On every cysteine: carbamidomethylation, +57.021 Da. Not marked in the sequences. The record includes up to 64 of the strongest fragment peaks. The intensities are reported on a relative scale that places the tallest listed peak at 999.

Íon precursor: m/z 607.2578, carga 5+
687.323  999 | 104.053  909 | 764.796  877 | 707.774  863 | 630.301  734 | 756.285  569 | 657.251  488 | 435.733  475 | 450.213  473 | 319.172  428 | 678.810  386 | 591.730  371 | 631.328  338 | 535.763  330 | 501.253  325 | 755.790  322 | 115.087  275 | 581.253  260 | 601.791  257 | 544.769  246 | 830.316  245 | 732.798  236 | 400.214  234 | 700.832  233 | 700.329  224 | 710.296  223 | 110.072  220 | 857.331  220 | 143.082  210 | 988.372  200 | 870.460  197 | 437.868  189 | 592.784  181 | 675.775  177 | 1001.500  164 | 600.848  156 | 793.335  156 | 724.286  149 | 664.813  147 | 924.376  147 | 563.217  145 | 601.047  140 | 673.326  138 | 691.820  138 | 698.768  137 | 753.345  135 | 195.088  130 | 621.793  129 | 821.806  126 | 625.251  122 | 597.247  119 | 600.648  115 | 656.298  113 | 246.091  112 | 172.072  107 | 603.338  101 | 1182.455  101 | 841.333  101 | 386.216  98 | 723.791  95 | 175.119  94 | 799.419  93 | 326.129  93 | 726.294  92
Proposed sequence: AALTHHPAAMSNGNMNTMGHMM[+15.9949]EMMGSR
Assignment confidence: 0.65
Other contenders: AALTHHPAAMSNGNMNTMGHM[+15.9949]MEMMGSR, probability 0.20; AALTHHPAAMSNGNMNTMGHMMEM[+15.9949]MGSR, probability 0.10
Localization is not certain.
Protein match: Cyclic AMP-responsive element-binding protein 5 (CREB5, Q02930)
Taxon: Homo sapiens
Neutral mass: 3031.253 Da
Interpreted peaks, taking the likeliest candidate:
| m/z | ion |
|---|---|
| 175.119 | y(1) |
| 319.172 | y(3) |
| 450.213 | y(4) |
| 581.253 | y(5) |
| 710.296 | y(6) |
| 857.331 | y(7) |
| 988.372 | y(8) |
| 563.217 | y(9)(2+) |
| 1182.455 | y(10) |
| 591.730 | y(10)(2+) |
| 657.251 | y(11)(2+) |
| 707.774 | y(12)(2+) |
| 764.796 | y(13)(2+) |
| 830.316 | y(14)(2+) |
| 143.082 | b(2) |
| 631.328 | b(6) |
| 799.419 | b(8) |
| 400.214 | b(8)(2+) |
| 870.460 | b(9) |
| 435.733 | b(9)(2+) |
| 1001.500 | b(10) |
| 501.253 | b(10)(2+) |
| 544.769 | b(11)(2+) |
| 601.791 | b(12)(2+) |
| 630.301 | b(13)(2+) |
| 687.323 | b(14)(2+) |
| 924.376 | b(26)(3+) |
| 793.335 | y(7)-CH4SO |
| 625.251 | y(11)-CH4SO(2+) |
| 675.775 | y(12)-CH4SO(2+) |
| 698.768 | y(12)-H2O(2+) |
| 732.798 | y(13)-CH4SO(2+) |
| 755.790 | y(13)-H2O(2+) |
| 756.285 | y(13)-NH3(2+) |
| 821.806 | y(14)-NH3(2+) |
| 535.763 | b(11)-H2O(2+) |
| 592.784 | b(12)-H2O(2+) |
| 621.793 | b(13)-NH3(2+) |
| 678.810 | b(14)-NH3(2+) |
| 115.087 | a(2) |
| 603.338 | a(6) |
| 172.072 | internal-NG |
| 195.088 | internal-GH |
| 246.091 | internal-NM |
| 326.129 | internal-MGH |
| 104.053 | imm M |
| 110.072 | imm H |

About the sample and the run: The sample analysed here came from Homo sapiens. Conditions of this sample: strain: U2OS; material: cells; method: Q Exactive HF; fraction: F6. Enzymatic digestion was performed using trypsin. Fragmented using HCD.